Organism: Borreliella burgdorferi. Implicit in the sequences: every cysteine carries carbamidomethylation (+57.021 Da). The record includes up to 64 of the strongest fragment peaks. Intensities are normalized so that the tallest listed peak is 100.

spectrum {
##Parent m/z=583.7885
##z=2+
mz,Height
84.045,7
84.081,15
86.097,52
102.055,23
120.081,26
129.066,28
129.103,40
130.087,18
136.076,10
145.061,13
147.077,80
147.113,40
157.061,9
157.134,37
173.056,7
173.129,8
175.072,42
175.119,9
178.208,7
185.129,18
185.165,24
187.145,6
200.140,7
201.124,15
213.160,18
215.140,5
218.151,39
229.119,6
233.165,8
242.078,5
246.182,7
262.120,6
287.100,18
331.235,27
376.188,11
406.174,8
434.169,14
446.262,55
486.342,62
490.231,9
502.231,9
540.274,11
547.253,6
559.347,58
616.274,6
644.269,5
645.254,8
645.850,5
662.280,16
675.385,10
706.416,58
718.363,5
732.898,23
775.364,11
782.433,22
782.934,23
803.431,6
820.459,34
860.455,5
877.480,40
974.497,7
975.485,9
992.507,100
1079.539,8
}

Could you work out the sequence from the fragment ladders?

A precursor at m/z 583.7885 with charge 2+ means a neutral mass of 1165.562 Da.

y series, reading in from the C-terminus, initial value water plus a proton (19.018):
y1 147.113: +128.095 = K
y2 218.151: +71.038 = A
y3 331.235: +113.084 = L/I
y4 446.262: +115.027 = D
y5 559.347: +113.085 = L/I
y6 706.416: +147.069 = F
y7 820.459: +114.043 = N
y8 877.480: +57.021 = G
y9 992.507: +115.027 = possibly D
y10 1079.539: +87.032 = S
MH+ exceeds the last y ion by 87.03, corresponding to S

Combined: SS[115.027]GNFLDLAK. These steps give only the mass of each gap. Any L could be I.

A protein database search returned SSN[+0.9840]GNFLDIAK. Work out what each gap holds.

N[+0.9840] accounts for the 115.027 gap (calc. 115.027).
Its calculated mass is 1165.562 Da, and the precursor gives 1165.562.

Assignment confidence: near certain
Fragment assignments: 147.113 = y1, 218.151 = y2, 331.235 = y3, 446.262 = y4, 559.347 = y5, 706.416 = y6, 820.459 = y7, 877.480 = y8, 992.507 = y9, 1079.539 = y10, 540.274 = y10^2, 175.072 = b2, 129.103 = y1-18, 130.087 = y1-17, 200.140 = y2-18, 201.124 = y2-17, 803.431 = y7-17, 860.455 = y8-17, 974.497 = y9-18, 975.485 = y9-17, 157.061 = b2-18, 147.077 = a2, 145.061 = int. N[+0.9840]G-28, 157.134 = int. IA-28, 173.056 = int. N[+0.9840]G, 185.129 = int. IA, 229.119 = int. LD, 262.120 = int. NF, 287.100 = int. N[+0.9840]GN, 376.188 = int. FLD, 434.169 = int. N[+0.9840]GNF, 490.231 = int. NFLD, 84.081 = imm K-17, 86.097 = imm L/I, 120.081 = imm F